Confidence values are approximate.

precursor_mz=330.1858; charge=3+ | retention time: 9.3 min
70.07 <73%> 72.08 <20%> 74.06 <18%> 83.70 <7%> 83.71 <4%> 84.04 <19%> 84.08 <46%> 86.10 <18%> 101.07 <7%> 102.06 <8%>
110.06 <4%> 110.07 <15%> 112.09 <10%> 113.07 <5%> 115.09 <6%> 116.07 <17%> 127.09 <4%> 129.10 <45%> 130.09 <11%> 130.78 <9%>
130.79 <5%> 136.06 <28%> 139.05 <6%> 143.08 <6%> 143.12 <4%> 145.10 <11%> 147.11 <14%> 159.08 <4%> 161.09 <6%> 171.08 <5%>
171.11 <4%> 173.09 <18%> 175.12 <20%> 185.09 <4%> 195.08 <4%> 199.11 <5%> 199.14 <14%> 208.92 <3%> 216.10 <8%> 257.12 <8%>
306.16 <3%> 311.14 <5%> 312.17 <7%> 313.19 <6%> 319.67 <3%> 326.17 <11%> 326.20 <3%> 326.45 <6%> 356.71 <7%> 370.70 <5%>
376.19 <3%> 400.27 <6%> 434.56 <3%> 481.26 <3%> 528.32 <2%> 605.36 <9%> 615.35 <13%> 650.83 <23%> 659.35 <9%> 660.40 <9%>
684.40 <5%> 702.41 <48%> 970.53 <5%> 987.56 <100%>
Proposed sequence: ATNPTQKTK, probability 99%
Mass error: +0.7 ppm | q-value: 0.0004 | Source protein: Complement C2 (C2, P06681) | Residues: 230-238 | Protein's organism: Homo sapiens | Observed mass: 987.536 Da | Residues the ladder does not order: A1-T2, T5-T8
Peak identities:
- 70.07: immonium P
- 74.06: y1^2
- 84.04: immonium Q-NH3
- 84.08: immonium K-NH3
- 101.07: immonium Q
- 116.07: y2-NH3^2
- 129.10: y1-H2O
- 130.09: y1-NH3
- 145.10: a2
- 147.11: y1
- 173.09: b2
- 605.36: y5
- 684.40: y6-H2O
- 702.41: y6

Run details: Sample organism: Homo sapiens. Conditions of this sample: material: ovarian tumor tissue; clinical group: high-grade serous ovarian carcinoma; extract: MHC class I immunoprecipitated peptides (W6/32). No digest: the peptides were measured without adding a protease. Instrument used: Q Exactive HF.